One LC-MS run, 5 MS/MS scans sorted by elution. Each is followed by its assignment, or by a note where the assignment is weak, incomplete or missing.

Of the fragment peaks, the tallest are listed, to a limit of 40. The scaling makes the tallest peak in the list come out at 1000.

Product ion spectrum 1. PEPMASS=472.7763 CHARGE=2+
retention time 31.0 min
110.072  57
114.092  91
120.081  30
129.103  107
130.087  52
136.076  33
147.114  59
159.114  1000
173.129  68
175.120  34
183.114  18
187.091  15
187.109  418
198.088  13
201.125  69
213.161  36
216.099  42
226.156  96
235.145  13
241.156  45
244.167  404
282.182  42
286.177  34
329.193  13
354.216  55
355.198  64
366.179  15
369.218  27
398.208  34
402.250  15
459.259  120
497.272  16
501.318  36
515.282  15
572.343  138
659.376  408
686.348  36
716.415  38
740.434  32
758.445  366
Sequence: SVVSLSQPK
Posterior probability: 99%
Modifications: none
Error: +4.4 ppm
Precursor neutral mass: 943.538 Da
Explained peaks:
110.072  57 <n/a>
114.092  91 <n/a>
120.081  30 <n/a>
129.103  107 <y1-H2O>
130.087  52 <y1-NH3>
136.076  33 <n/a>
147.114  59 <y1>
159.114  1000 <a2>
173.129  68 <SL-CO internal>
175.120  34 <n/a>
183.114  18 <SL-H2O internal>
187.091  15 <n/a>
187.109  418 <b2>
198.088  13 <SQ-H2O internal>
201.125  69 <SL internal>
213.161  36 <n/a>
216.099  42 <SQ internal>
226.156  96 <y2-H2O>
235.145  13 <n/a>
241.156  45 <n/a>
244.167  404 <y2>
282.182  42 <n/a>
286.177  34 <b3>
329.193  13 <n/a>
354.216  55 <y3-H2O>
355.198  64 <b4-H2O>
366.179  15 <n/a>
369.218  27 <n/a>
398.208  34 <n/a>
402.250  15 <n/a>
459.259  120 <y4>
497.272  16 <n/a>
501.318  36 <n/a>
515.282  15 <n/a>
572.343  138 <y5>
659.376  408 <y6>
686.348  36 <n/a>
716.415  38 <n/a>
740.434  32 <y7-H2O>
758.445  366 <y7>

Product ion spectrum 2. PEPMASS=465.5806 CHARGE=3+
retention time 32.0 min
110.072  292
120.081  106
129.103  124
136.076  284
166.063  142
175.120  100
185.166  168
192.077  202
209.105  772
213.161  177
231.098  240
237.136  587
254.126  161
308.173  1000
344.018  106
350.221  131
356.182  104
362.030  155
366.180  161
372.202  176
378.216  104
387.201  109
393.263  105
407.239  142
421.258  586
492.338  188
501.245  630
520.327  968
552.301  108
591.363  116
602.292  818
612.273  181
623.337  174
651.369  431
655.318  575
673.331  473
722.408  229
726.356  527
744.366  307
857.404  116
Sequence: AHVIVMAATNRPN(deam)
Posterior probability: 99%
Modifications: deamidation on N13
Error: +4.5 ppm
Precursor neutral mass: 1393.720 Da
Explained peaks:
110.072  292 <immonium H>
120.081  106 <n/a>
129.103  124 <n/a>
136.076  284 <n/a>
166.063  142 <n/a>
175.120  100 <n/a>
185.166  168 <VI-CO internal>
192.077  202 <n/a>
209.105  772 <b2>
213.161  177 <VI internal>
231.098  240 <y2>
237.136  587 <HV internal>
254.126  161 <n/a>
308.173  1000 <b3>
344.018  106 <n/a>
350.221  131 <HVI internal>
356.182  104 <n/a>
362.030  155 <n/a>
366.180  161 <n/a>
372.202  176 <TNR internal>
378.216  104 <n/a>
387.201  109 <y3>
393.263  105 <a4>
407.239  142 <n/a>
421.258  586 <b4>
492.338  188 <n/a>
501.245  630 <y4>
520.327  968 <b5>
552.301  108 <n/a>
591.363  116 <n/a>
602.292  818 <y5>
612.273  181 <n/a>
623.337  174 <n/a>
651.369  431 <b6>
655.318  575 <y6-H2O>
673.331  473 <y6>
722.408  229 <b7>
726.356  527 <y7-H2O>
744.366  307 <y7>
857.404  116 <y8-H2O>

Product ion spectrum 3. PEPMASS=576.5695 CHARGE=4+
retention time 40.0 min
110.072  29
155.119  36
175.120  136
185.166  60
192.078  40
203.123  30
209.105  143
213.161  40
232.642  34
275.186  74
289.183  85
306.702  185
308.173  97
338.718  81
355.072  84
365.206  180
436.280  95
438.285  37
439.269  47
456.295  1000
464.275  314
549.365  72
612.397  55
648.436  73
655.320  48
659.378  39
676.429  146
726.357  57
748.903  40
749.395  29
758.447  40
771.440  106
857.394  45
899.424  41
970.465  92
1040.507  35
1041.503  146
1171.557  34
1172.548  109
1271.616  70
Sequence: RAHVIVMAATNRPN(deam)SIDPALR
Posterior probability: 55%
Other possibilities: RAHVIVMAATN(deam)RPNSIDPALR, probability 35%
Precursor neutral mass: 2302.249 Da
Explained peaks (best match):
110.072  29 <immonium H>
155.119  36 <n/a>
175.120  136 <y1>
185.166  60 <VI-CO internal>
192.078  40 <n/a>
203.123  30 <n/a>
209.105  143 <AH internal>
213.161  40 <VI internal>
232.642  34 <b4++>
275.186  74 <n/a>
289.183  85 <b5++>
306.702  185 <n/a>
308.173  97 <AHV internal>
338.718  81 <b6++>
355.072  84 <n/a>
365.206  180 <b3>
436.280  95 <a4>
438.285  37 <y4-H2O>
439.269  47 <y4-NH3>
456.295  1000 <y4>
464.275  314 <b4>
549.365  72 <n/a>
612.397  55 <n/a>
648.436  73 <a6>
655.320  48 <n/a>
659.378  39 <n/a>
676.429  146 <b6>
726.357  57 <n/a>
748.903  40 <y14++>
749.395  29 <n/a>
758.447  40 <n/a>
771.440  106 <y7>
857.394  45 <n/a>
899.424  41 <n/a>
970.465  92 <n/a>
1040.507  35 <n/a>
1041.503  146 <n/a>
1171.557  34 <n/a>
1172.548  109 <n/a>
1271.616  70 <n/a>

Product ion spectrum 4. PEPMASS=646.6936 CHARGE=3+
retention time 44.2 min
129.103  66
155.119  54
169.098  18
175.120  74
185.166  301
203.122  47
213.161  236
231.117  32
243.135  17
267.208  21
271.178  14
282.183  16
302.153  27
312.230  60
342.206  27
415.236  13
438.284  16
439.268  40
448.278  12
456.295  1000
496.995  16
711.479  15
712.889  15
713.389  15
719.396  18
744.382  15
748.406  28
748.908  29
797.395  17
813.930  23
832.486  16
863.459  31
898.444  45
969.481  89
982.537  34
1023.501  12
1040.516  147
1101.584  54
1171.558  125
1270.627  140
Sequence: VIVMAATNRPNSIDPALR
Posterior probability: 90%
Modifications: none
Error: +3.8 ppm
Precursor neutral mass: 1937.059 Da
Explained peaks:
129.103  66 <n/a>
155.119  54 <n/a>
169.098  18 <PA internal>
175.120  74 <y1>
185.166  301 <a2>
203.122  47 <VM-CO internal>
213.161  236 <b2>
231.117  32 <VM internal>
243.135  17 <n/a>
267.208  21 <n/a>
271.178  14 <y2-NH3>
282.183  16 <PAL internal>
302.153  27 <VMA internal>
312.230  60 <b3>
342.206  27 <n/a>
415.236  13 <IVMA internal>
438.284  16 <y4-H2O>
439.268  40 <y4-NH3>
448.278  12 <n/a>
456.295  1000 <y4>
496.995  16 <n/a>
711.479  15 <n/a>
712.889  15 <y13++>
713.389  15 <y13++ M+1>
719.396  18 <n/a>
744.382  15 <n/a>
748.406  28 <y14++>
748.908  29 <y14++ M+1>
797.395  17 <n/a>
813.930  23 <y15++>
832.486  16 <n/a>
863.459  31 <y16++>
898.444  45 <n/a>
969.481  89 <n/a>
982.537  34 <y9>
1023.501  12 <n/a>
1040.516  147 <n/a>
1101.584  54 <n/a>
1171.558  125 <n/a>
1270.627  140 <n/a>

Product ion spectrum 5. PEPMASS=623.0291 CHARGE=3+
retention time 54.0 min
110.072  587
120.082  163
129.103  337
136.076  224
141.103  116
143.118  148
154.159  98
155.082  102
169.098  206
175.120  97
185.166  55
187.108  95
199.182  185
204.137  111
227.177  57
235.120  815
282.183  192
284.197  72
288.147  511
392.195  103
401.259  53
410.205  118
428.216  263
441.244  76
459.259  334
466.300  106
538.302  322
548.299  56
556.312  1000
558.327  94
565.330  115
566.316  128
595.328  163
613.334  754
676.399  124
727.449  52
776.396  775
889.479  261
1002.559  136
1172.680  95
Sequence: LGIAQ(deam)PKGVLLYGPPGTGK
Posterior probability: 90%
Modifications: deamidation on Q5
Error: +2.1 ppm
Precursor neutral mass: 1866.065 Da
Explained peaks:
110.072  587 <n/a>
120.082  163 <n/a>
129.103  337 <y1-H2O>
136.076  224 <immonium Y>
141.103  116 <n/a>
143.118  148 <a2>
154.159  98 <n/a>
155.082  102 <GP internal>
169.098  206 <n/a>
175.120  97 <n/a>
185.166  55 <n/a>
187.108  95 <y2-NH3>
199.182  185 <LL-CO internal>
204.137  111 <y2>
227.177  57 <LL internal>
235.120  815 <n/a>
282.183  192 <n/a>
284.197  72 <b3>
288.147  511 <n/a>
392.195  103 <n/a>
401.259  53 <n/a>
410.205  118 <PPGTG internal>
428.216  263 <n/a>
441.244  76 <y5-H2O>
459.259  334 <y5>
466.300  106 <n/a>
538.302  322 <y6-H2O>
548.299  56 <n/a>
556.312  1000 <y6>
558.327  94 <n/a>
565.330  115 <n/a>
566.316  128 <n/a>
595.328  163 <y7-H2O>
613.334  754 <y7>
676.399  124 <n/a>
727.449  52 <n/a>
776.396  775 <y8>
889.479  261 <y9>
1002.559  136 <y10>
1172.680  95 <n/a>

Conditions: Species: Homo sapiens. The experiment used HCD for fragmentation.